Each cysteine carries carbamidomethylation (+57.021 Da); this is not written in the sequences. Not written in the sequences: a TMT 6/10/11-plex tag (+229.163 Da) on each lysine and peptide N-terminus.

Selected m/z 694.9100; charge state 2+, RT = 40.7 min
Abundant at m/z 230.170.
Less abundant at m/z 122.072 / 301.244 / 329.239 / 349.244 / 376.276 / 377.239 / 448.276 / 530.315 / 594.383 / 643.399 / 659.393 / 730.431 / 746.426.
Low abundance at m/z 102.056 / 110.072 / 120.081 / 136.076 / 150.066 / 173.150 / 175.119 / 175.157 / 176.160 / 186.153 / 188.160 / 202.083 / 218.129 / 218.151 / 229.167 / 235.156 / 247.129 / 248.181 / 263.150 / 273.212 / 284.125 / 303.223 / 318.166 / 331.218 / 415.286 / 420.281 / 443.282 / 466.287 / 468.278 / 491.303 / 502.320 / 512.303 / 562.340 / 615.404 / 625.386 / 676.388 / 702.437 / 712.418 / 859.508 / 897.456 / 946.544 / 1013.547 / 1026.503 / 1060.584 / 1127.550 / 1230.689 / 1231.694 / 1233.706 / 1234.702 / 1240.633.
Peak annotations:
mz,ion
376.276,y1
491.303,y2
562.340,y3
659.393,y4
746.426,y5
859.508,y6
946.544,y7
1060.584,y8
329.239,b1
443.282,b2
530.315,b3
643.399,b4
730.431,b5
1013.547,b8
512.303,b3-18
625.386,b4-18
712.418,b5-18
301.244,a1
415.286,a2
502.320,a3
615.404,a4
702.437,a5
284.125,internal PAD
230.170,intact tag
Proposed peptide: VNSLSPADK - 0.90
Mods: only the fixed ones | Formula: C55[13C]8H107N13[15N]2O19 | Theoretical neutral mass: 1387.8077 Da | Bonds covered: 8 of 8 | From protein: Presequence protease, mitochondrial (Pitrm1, Q8K411) | Neutral mass: 1387.805 Da | Stretches of unproven order: none

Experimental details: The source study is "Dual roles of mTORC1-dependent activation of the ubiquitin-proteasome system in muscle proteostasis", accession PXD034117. The sample is from Mus musculus. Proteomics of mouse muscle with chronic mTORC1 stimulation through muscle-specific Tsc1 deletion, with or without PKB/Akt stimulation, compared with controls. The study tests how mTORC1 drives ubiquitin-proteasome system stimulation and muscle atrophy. Sample conditions: material: skeletal muscle. The peptides result from digestion with trypsin. Recorded on Q Exactive HF.